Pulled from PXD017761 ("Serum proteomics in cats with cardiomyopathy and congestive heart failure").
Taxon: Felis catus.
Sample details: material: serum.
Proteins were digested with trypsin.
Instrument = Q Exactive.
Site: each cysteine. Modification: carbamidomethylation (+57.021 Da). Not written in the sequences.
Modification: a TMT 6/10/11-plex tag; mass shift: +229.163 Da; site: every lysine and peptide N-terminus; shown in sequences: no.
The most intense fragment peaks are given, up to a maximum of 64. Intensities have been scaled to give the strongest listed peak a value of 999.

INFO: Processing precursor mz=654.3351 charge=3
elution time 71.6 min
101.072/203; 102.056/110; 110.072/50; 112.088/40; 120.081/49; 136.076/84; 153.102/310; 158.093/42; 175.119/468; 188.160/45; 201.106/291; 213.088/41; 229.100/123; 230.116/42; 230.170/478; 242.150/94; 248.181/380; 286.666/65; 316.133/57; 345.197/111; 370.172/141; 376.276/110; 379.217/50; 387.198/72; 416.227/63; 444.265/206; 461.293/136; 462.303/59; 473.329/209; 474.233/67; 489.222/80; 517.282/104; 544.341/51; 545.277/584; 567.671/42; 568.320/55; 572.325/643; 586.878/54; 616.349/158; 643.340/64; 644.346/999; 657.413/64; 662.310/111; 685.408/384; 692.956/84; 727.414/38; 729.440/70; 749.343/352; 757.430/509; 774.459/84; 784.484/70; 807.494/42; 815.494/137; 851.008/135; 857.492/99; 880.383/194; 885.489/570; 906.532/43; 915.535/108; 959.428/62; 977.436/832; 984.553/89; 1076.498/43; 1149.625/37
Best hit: GEEVLQVPMSSTSPDR
Reliability: almost certain
Modified residues: only the fixed ones; Chemical formula: C79[13C]4H138N21[15N]O30S; Monoisotopic mass: 1959.9774 Da; Explained intensity: 63%; Source protein: Ig-like domain-containing protein (A1BG, A0ABI8APP3); Species: Felis catus; Order taken from the database: G1-E3, S11-T12, P14-D15
What each peak is: y1 (175.119); y3 (387.198); y4 (474.233); y6 (662.310); y7 (749.343); y8 (880.383); y9 (977.436); y9^2+ (489.222); y10 (1076.498); b3 (545.277); b4 (644.346); b5 (757.430); b6 (885.489); b7 (984.553); y1-NH3 (158.093); y3-NH3 (370.172); y9-H2O (959.428); a3 (517.282); a4 (616.349); a5 (729.440); a6 (857.492); PM-CO internal (201.106); PD internal (213.088); PM internal (229.100); LQ internal (242.150); PMS internal (316.133); imm. Q (101.072); imm. E (102.056); imm. R-NH3 (112.088); intact tag (230.170)